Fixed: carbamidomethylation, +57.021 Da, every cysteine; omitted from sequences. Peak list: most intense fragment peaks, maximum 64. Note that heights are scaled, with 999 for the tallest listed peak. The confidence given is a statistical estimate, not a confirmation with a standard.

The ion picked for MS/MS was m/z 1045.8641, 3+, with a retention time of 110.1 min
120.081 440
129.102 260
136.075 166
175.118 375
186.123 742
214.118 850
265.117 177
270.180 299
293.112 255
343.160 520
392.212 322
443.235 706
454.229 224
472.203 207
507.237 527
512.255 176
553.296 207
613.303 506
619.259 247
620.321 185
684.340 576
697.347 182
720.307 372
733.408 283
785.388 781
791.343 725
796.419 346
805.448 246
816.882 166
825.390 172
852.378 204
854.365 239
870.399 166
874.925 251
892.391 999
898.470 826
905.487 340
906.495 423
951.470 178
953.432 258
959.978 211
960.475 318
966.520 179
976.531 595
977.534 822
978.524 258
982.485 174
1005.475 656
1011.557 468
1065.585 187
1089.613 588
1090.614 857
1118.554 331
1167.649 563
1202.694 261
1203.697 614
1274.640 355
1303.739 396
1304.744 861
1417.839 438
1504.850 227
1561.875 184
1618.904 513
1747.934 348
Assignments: 175.118 = y1, 619.259 = y5, 720.307 = y6, 791.343 = y7, 892.391 = y8, 1005.475 = y9, 1118.554 = y10, 1274.640 = y12, 293.112 = b2, 854.365 = b7, 953.432 = b8, 825.390 = b15 2+, 874.925 = b16 2+, 959.978 = b18 2+, 816.882 = b15-NH3 2+, 951.470 = b18-NH3 2+, 265.117 = a2, 270.180 = VLG internal, 454.229 = PDGLA internal, 553.296 = PDGLAV internal, 120.081 = imm F, 136.075 = imm Y, 960.475 = b18 2+ M+1
ID: YETFQNAVDKPDGLAVLGVLITATCP[+15.9949]GNR (prob. 65%) / something else (prob. 35%)
Precursor neutral mass: 3134.570 Da

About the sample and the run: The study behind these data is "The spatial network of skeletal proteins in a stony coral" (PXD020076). The biological source of the sample is Stylophora pistillata. The sample: material: skeleton (cleaned skeletal powder); treatment: BS3 cross-linking; extract: EDTA-insoluble skeletal organic matrix. Cleavage enzyme: trypsin. Instrument used: Q Exactive HF.